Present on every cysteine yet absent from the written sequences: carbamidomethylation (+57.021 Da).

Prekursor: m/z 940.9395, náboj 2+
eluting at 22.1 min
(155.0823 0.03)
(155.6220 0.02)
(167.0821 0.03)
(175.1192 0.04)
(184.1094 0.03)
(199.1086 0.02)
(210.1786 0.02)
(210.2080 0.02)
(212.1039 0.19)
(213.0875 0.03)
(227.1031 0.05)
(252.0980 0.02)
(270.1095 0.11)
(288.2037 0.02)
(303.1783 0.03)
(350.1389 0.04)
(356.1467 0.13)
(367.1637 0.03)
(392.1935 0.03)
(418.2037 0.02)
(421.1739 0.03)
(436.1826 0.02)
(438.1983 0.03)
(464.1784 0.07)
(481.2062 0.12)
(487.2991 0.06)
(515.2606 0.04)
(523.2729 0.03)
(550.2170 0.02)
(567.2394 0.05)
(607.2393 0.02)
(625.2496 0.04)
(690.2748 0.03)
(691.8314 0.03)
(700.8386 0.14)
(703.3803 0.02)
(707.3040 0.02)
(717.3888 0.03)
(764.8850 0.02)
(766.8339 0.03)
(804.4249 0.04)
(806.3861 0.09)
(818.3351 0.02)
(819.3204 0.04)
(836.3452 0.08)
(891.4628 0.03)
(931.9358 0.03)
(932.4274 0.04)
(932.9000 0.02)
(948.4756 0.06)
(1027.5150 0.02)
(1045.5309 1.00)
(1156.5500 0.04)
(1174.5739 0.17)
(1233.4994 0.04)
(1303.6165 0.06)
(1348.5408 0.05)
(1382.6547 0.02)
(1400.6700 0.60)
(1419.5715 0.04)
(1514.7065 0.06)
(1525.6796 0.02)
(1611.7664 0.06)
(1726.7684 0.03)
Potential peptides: {"GPDPNPEEPGSSTEAQIR": 0.99}
Modifications: none
Cleavages seen: 14 of 17
Measured neutral mass: 1879.864 Da
Peptide ends: one end was not made by the enzyme
Order taken from the database: G1-P2, T13-E14, A15-Q16
Labelled peaks:
| m/z | ion |
|---|---|
| 1045.5309 | y10 |
| 1400.6700 | y13 |
| 212.1039 | int(PN) |
| 1174.5739 | y11 |
| 700.8386 | y13²⁺ |
| 356.1467 | int(PEE) |
| 481.2062 | b5 |
| 270.1095 | b3 |
| 806.3861 | y15²⁺ |
| 836.3452 | b8 |
| 464.1784 | b5-NH3 |
| 948.4756 | y9 |
| 1303.6165 | y12 |
| 1611.7664 | y15 |
| 1514.7065 | y14 |
| 487.2991 | y4 |
| 567.2394 | int(PNPEE) |
| 227.1031 | int(PE) |
| 819.3204 | b8-NH3 |
| 175.1192 | y1 |
| 804.4249 | y7 |
| 932.4274 | prec-NH3²⁺ |
| 184.1094 | int(PN-CO) |
| 438.1983 | int(PNPE) |
| 367.1637 | b4 |
| 717.3888 | y6 |
| 690.2748 | b7-NH3 |
| 691.8314 | y13-H2O²⁺ |
| 155.0823 | b2 |
| 213.0875 | int(PD) |
| 891.4628 | y8 |
| 523.2729 | y10²⁺ |
| 931.9358 | prec-H2O²⁺ |
| 1382.6547 | y13-H2O |
| 1027.5150 | y10-H2O |
| 252.0980 | b3-H2O |
| 818.3351 | b8-H2O |
| 288.2037 | y2 |
| 707.3040 | b7 |
| 199.1086 | int(PE-CO) |

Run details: Sample organism: Ursus arctos arctos. Recorded for this sample: material: blood plasma (EDTA); extract: 50K MWCO filter permeate. Proteolysis was carried out with trypsin. The instrument in this experiment was Q Exactive HF; ions were fragmented by HCD.